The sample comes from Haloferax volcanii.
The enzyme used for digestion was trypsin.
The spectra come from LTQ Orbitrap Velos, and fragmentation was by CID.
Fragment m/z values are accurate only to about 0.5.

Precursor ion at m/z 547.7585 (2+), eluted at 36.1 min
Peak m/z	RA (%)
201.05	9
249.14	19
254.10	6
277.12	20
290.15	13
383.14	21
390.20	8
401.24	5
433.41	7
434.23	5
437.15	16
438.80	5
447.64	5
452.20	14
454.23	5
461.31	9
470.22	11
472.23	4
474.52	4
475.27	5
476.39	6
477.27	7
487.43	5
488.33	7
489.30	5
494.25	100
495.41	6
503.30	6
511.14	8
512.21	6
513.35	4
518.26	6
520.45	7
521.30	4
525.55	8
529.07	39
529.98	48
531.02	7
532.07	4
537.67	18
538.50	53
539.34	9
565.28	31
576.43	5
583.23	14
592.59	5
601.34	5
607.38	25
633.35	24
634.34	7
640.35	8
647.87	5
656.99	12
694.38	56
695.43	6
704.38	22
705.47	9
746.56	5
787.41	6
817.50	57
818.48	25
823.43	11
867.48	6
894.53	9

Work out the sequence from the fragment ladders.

The precursor, m/z 547.7585 with charge state 2+, has neutral mass 1093.502 Da.

The y-ion series, read from the C-terminus, with a start of 19.018 (water plus a proton):
y2 290.15: +271.13 = a gap that fits D + R (order open)
y3 437.15: +147.00 = F
y4 494.25: +57.10 = G
y5 607.38: +113.13 = L/I
y6 694.38: +87.00 = S
y7 823.43: +129.05 = E
y8 894.53: +71.10 = A
Step from the final y ion to the whole peptide (MH+): 199.98 = a gap that fits A + E, or C + P, or L/I + S, or T + V (order open)

b ions in order from the N-terminus, measured from a proton (1.007):
b2 201.05: +200.04 = a gap that fits A + E, or C + P, or L/I + S, or T + V (order open)
b4 401.24: +200.19 = a gap that fits A + E, or C + P, or L/I + S, or T + V (order open)
b5 488.33: +87.09 = S
b6 601.34: +113.01 = L/I

Reading, N- to C-terminus: [200.04 Da]AESLGF[271.13 Da] (unresolved stretches are given as masses). Read L as L or I.

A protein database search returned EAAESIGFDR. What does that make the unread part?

200.04: EA, 200.080 by calculation
271.13: DR, 271.128 by calculation
Its calculated mass is 1093.504 Da, and the precursor gives 1093.502.

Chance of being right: 0.99
Peak assignments: b2+ = 201.05 | b3-H2O+ = 254.10 | y2+ = 290.15 | b4-H2O+ = 383.14 | b4+ = 401.24 | y3+ = 437.15 | b5-H2O+ = 470.22 | y4-NH3+ = 477.27 | b5+ = 488.33 | y4+ = 494.25 | y4+ 13C = 495.41 | parent-H2O++ = 538.50 | b6-H2O+ = 583.23 | b6+ = 601.34 | y5+ = 607.38 | b7-H2O+ = 640.35 | y6+ = 694.38 | y6+ 13C = 695.43 | b8-H2O+ = 787.41 | y7+ = 823.43 | y8+ = 894.53